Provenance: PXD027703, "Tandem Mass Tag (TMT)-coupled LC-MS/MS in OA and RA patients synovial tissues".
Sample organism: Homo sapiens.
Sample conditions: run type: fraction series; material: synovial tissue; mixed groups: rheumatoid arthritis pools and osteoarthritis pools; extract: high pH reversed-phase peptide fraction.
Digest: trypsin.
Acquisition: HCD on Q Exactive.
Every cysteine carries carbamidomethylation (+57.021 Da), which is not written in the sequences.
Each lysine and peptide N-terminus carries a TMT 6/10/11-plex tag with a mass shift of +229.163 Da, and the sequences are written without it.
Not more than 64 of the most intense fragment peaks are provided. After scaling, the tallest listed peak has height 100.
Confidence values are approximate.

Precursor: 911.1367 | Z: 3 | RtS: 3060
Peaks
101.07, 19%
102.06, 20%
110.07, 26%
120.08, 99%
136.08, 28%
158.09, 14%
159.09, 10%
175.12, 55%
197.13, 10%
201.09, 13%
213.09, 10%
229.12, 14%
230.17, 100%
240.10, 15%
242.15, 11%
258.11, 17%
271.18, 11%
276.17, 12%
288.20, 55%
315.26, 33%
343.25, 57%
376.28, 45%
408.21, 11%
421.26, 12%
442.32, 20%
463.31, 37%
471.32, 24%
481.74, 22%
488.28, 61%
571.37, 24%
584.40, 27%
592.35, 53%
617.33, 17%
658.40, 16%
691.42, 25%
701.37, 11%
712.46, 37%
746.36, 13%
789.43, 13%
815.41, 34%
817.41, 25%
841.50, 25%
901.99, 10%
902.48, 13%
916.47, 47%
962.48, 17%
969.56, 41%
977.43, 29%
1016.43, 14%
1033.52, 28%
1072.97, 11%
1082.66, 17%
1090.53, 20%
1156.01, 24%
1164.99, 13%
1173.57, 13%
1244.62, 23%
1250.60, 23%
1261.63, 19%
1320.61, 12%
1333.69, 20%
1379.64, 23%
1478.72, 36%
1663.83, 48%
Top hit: EVNENFAIDLIAEQPVSEVETR
ID confidence: 90%
PTMs: only the fixed ones
Monoisotopic mass: 2730.3915 Da
Mass error: -1.2 ppm
Explained intensity: 30%
Bonds covered: 10 of 21
Species: Homo sapiens
Neutral mass: 2730.388 Da
Fragment matches:
* 101.07 = imm(Q)
* 102.06 = imm(E)
* 120.08 = imm(F)
* 158.09 = y1-NH3
* 175.12 = y1
* 230.17 = cleaved tag
* 276.17 = y2
* 701.37 = b4
* 815.41 = b5
* 916.47 = y8
* 962.48 = b6
* 1033.52 = b7
* 1173.57 = y10
* 1244.62 = y11
* 1261.63 = b9
Probably co-isolated: IVESMQSTLDAEIR/2 at m/z 910.99, with y2 288.20, b2 442.32, y4 488.28, b3 571.37, b4 658.40, y11 1250.60, b10 1333.69, y13 1478.72